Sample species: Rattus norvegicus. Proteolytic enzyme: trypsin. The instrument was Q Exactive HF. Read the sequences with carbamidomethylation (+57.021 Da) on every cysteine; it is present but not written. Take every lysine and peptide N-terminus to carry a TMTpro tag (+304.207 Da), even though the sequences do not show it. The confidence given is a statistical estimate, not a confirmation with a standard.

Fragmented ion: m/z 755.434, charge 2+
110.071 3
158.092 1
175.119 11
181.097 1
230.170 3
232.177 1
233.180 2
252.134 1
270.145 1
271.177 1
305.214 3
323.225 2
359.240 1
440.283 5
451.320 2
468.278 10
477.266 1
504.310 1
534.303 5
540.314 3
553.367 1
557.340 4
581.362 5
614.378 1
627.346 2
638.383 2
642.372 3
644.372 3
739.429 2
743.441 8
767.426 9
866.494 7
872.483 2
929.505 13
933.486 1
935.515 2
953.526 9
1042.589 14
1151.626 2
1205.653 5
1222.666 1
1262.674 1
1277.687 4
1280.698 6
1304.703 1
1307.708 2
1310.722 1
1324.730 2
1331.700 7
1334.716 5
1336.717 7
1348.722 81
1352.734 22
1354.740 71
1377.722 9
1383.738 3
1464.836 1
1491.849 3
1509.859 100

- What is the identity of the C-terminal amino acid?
  It is arginine (R).

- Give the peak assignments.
  175.119: y1; 359.240: y3; 557.340: y5; 644.372: y6; 743.441: y7; 872.483: y8; 929.505: y9; 1042.589: y10; 468.278: b1; 581.362: b2; 638.383: b3; 767.426: b4; 866.494: b5; 953.526: b6; 1151.626: b8; 1222.666: b9; 158.092: y1-NH3; 271.177: y2-NH3; 540.314: y5-NH3; 627.346: y6-NH3; 935.515: b6-H2O; 440.283: a1; 553.367: a2; 739.429: a4; 1509.859: precursor; 252.134: int. PTA-H2O; 270.145: int. PTA; 305.214: intact tag

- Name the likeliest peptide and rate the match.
  YIGEVSPTALR (99%)

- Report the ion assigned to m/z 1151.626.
  The identity of the m/z 1151.626 peak is b8: the first 8 residues (YIGEVSPT), charge 1+.

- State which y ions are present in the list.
  y1, y3, y5, y6, y7, y8, y9 and y10.

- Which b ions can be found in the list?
  b1, b2, b3, b4, b5, b6, b8 and b9.